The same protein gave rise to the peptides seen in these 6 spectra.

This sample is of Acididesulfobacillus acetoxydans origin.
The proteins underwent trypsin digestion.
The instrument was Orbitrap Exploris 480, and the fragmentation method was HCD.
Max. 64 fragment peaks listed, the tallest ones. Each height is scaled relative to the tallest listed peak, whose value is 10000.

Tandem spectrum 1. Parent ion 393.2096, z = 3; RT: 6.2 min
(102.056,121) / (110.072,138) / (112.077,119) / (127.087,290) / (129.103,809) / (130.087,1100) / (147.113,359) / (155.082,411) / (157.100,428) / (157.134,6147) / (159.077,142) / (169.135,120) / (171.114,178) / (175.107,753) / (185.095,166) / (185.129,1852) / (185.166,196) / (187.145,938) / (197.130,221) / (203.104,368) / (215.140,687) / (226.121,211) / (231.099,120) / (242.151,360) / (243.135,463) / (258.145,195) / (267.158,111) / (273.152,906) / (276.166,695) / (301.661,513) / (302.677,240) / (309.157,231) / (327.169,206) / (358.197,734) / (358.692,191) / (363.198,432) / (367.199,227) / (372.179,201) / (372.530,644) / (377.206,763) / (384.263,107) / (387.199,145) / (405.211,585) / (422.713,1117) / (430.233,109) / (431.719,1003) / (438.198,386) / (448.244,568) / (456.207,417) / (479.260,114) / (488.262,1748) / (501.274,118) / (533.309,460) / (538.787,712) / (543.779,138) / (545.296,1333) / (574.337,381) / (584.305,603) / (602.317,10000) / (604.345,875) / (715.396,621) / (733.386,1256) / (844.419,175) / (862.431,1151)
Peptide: TTLEEAKETR (secure)
Peaks accounted for:
276.166  y2 +TR
405.211  y3 +E
533.309  y4 +K
267.158  y4++
604.345  y5 +A
302.677  y5++
733.386  y6 +E
367.199  y6++
862.431  y7 +E
431.719  y7++
488.262  y8++ +L
538.787  y9++ +T
203.104  b2 +TT
358.197  y6-H2O++
844.419  y7-H2O
422.713  y7-H2O++
479.260  y8-H2O++
185.095  b2-H2O
175.107  a2
387.199  parent-H2O+++
372.179  int. LEE
430.233  int. AKET
102.056  Imm-E
Another precursor seems to contribute: ALGPATEK (2+), giving y1 147.113, b2 185.129, b3 242.151, y3 377.206, y4 448.244, y5 545.296, y6 602.317

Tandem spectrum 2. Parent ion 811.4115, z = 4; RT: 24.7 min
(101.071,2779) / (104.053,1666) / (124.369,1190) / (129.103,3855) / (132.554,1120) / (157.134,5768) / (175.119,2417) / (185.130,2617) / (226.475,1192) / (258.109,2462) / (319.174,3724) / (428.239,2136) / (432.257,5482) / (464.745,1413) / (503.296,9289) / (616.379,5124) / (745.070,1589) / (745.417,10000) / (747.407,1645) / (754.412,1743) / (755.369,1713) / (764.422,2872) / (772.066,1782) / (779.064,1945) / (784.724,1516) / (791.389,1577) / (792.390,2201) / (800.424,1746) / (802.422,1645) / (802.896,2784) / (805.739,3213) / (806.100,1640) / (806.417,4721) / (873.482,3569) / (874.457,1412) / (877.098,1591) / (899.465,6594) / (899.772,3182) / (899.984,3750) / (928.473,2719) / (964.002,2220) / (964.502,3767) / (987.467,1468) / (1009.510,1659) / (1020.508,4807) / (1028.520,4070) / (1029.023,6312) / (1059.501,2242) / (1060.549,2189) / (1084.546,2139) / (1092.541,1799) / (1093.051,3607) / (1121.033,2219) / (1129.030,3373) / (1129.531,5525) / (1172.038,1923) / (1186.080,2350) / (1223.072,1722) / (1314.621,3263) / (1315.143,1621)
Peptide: ALTEKQQEMQEEGNQRELNLQELAISGR (secure)
Peaks accounted for:
175.119  y1 +R
319.174  y3 +SG
432.257  y4 +I
503.296  y5 +A
616.379  y6 +L
745.417  y7 +E
873.482  y8 +Q
899.465  y16++
964.002  y17++ +E
1028.520  y18++ +E
1092.541  y19++ +Q
185.130  b2 +AL
928.473  b8
464.745  b8++
1059.501  b9 +M
1129.030  b19++
428.239  y8-H2O++
157.134  a2
258.109  int. QE
101.071  Imm-Q
104.053  Imm-M
964.502  y17++ iso1
1029.023  y18++ iso1
1093.051  y19++ iso1
1129.531  b19++ iso1

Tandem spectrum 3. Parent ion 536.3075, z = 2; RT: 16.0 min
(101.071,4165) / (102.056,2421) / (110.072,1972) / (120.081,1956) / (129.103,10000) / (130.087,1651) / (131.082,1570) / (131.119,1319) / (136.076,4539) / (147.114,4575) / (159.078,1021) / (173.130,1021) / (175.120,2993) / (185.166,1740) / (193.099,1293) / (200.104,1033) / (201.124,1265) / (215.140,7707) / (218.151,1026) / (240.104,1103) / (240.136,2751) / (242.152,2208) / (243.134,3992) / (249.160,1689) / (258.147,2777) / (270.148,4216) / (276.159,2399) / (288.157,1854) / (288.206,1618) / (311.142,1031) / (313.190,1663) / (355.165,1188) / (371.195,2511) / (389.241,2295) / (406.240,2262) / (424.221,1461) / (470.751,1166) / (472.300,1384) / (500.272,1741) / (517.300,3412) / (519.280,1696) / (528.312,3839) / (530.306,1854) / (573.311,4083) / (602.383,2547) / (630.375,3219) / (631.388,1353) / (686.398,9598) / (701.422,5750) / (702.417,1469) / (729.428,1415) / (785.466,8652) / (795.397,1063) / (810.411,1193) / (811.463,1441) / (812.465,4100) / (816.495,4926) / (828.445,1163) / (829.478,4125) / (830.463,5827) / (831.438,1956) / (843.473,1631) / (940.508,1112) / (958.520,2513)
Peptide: LEQAIQLEK (secure)
Peaks accounted for:
147.114  y1 +K
276.159  y2 +E
389.241  y3 +L
517.300  y4 +Q
630.375  y5 +I
701.422  y6 +A
829.478  y7 +Q
958.520  y8 +E
243.134  b2 +LE
371.195  b3 +Q
129.103  y1-H2O
130.087  y1-NH3
258.147  y2-H2O
500.272  y4-NH3
811.463  y7-H2O
812.465  y7-NH3
406.240  y7-H2O++
940.508  y8-H2O
470.751  y8-H2O++
424.221  b4-H2O
215.140  a2
313.190  int. QAI
101.071  Imm-Q
102.056  Imm-E

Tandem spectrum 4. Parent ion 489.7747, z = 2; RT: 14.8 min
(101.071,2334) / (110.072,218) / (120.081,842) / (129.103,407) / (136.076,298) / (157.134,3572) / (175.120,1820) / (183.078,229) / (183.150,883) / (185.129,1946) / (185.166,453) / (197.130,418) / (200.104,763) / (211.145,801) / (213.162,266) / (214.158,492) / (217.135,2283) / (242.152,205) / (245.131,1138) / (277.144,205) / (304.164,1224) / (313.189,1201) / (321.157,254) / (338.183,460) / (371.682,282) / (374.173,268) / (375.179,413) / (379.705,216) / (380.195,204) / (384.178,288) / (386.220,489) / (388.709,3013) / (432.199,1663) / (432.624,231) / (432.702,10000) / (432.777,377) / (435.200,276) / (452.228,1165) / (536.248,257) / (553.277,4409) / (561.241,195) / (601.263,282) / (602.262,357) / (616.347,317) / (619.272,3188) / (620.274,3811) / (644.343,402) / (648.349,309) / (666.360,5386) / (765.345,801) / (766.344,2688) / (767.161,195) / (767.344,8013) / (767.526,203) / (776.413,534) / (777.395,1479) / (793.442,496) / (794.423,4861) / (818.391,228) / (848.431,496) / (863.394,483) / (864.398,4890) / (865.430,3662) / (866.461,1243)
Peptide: LAQLTNYR (secure)
Peaks accounted for:
175.120  y1 +R
338.183  y2 +Y
452.228  y3 +N
553.277  y4 +T
277.144  y4++
666.360  y5 +L
794.423  y6 +Q
185.129  b2 +LA
313.189  b3 +Q
321.157  y2-NH3
435.200  y3-NH3
536.248  y4-NH3
648.349  y5-H2O
776.413  y6-H2O
777.395  y6-NH3
388.709  y6-H2O++
848.431  y7-NH3
157.134  a2
101.071  Imm-Q
136.076  Imm-Y

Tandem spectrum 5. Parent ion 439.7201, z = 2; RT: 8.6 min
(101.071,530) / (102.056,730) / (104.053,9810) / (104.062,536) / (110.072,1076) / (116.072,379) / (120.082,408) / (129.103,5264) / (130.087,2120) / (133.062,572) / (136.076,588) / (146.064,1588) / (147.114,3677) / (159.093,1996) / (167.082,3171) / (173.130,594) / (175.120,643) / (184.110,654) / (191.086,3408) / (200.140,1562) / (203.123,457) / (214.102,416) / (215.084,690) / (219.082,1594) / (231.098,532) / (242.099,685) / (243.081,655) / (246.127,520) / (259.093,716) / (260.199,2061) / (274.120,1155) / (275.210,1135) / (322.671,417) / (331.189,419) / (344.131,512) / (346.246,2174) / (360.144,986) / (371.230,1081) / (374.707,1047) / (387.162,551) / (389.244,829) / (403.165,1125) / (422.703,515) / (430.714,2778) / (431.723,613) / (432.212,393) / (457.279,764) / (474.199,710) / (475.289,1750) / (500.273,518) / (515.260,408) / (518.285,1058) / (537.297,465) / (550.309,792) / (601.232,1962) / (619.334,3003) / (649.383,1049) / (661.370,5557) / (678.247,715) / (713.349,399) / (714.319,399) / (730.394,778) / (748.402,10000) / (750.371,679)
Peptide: QMTEEIK (secure)
Peaks accounted for:
147.114  y1 +K
260.199  y2 +I
389.244  y3 +E
518.285  y4 +E
619.334  y5 +T
750.371  y6 +M
129.103  y1-H2O
130.087  y1-NH3
371.230  y3-H2O
500.273  y4-H2O
242.099  b2-H2O
243.081  b2-NH3
344.131  b3-NH3
601.232  b5-H2O
714.319  b6-H2O
101.071  a1
430.714  parent-H2O++
360.144  int. TEE
102.056  Imm-E
104.053  Imm-M

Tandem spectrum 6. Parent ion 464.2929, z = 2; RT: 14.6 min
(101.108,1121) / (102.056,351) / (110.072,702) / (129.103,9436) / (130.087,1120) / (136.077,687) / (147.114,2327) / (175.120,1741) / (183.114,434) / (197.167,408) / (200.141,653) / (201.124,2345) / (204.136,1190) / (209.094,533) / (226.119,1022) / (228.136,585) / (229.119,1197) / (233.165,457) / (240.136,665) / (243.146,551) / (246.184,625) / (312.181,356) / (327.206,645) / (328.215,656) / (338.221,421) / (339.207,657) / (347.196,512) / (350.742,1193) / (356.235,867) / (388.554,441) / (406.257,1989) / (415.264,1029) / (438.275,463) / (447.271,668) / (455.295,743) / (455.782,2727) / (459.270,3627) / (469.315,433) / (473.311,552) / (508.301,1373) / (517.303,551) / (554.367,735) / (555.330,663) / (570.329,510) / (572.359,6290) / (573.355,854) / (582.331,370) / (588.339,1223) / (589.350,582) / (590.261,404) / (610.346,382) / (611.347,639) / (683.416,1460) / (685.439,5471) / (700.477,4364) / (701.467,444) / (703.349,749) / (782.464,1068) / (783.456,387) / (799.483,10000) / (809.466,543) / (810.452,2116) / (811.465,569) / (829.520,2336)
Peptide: KNLLGNLR (secure)
Peaks accounted for:
175.120  y1 +R
459.270  y4 +GNL
572.359  y5 +L
685.439  y6 +L
799.483  y7 +N
243.146  b2 +KN
356.235  b3 +L
469.315  b4 +L
555.330  y5-NH3
226.119  b2-NH3
338.221  b3-H2O
339.207  b3-NH3
312.181  b6-NH3++
101.108  a1
455.782  parent-NH3++
200.141  int. NL-CO
228.136  int. NL
Another precursor seems to contribute: M[+15.9949]NKAELVAAVAEK (3+), giving y1 147.114, y3 347.196, y5 517.303, y6 588.339, b5 590.261, b6 703.349

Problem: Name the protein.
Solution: Nuclease SbcCD subunit C (DEACI_0396, A0A8S0VVR2).

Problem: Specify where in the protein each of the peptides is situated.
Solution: LEQAIQLEK (354-362), KNLLGNLR (368-375), TTLEEAKETR (619-628), ALTEKQQEMQEEGNQRELNLQELAISGR (812-839), QMTEEIK (948-954), LAQLTNYR (1071-1078).

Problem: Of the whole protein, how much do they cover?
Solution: covered=70; length=1204 residues; coverage=6%